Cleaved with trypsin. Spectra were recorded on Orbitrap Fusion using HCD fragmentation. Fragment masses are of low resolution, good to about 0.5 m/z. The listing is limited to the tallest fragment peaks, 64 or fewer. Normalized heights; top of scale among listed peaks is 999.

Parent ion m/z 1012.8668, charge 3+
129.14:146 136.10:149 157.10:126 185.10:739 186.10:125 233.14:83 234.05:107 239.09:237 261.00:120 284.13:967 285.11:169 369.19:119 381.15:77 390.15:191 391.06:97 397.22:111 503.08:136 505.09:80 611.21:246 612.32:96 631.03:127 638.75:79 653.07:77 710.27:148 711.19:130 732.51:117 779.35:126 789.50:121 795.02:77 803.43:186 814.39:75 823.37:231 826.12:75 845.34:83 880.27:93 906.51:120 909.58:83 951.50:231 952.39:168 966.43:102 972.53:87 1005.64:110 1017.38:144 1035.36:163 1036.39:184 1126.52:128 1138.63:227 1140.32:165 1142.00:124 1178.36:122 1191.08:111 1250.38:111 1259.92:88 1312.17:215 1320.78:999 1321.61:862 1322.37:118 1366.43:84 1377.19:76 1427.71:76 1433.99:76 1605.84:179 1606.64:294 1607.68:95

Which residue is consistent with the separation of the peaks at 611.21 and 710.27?
Difference 99.06, in line with valine (V) (residue mass 99.07).

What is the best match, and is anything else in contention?
LAVLPYELQFKEPNSENIQLVTEFSK
Posterior probability: 0.99

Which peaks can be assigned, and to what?
m/z 234.05: y2 +SK
m/z 381.15: y3 +F
m/z 611.21: y5 +TE
m/z 710.27: y6 +V
m/z 823.37: y7 +L
m/z 951.50: y8 +Q
m/z 1605.84: y14
m/z 803.43: y14 2+
m/z 1005.64: y17 2+ +FKE
m/z 1126.52: y19 2+ +LQ
m/z 1191.08: y20 2+ +E
m/z 1320.78: y22 2+ +PY
m/z 1377.19: y23 2+ +L
m/z 185.10: b2 +LA
m/z 284.13: b3 +V
m/z 397.22: b4 +L
m/z 129.14: y1-H2O
m/z 157.10: a2
m/z 369.19: a4
m/z 136.10: imm Y
m/z 612.32: y5 iso1
m/z 952.39: y8 iso1

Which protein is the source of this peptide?
RNA-binding protein NOB1 (nob1.S, Q6VEU0), residues 55 to 80; it is shared, with other genes numbering 1.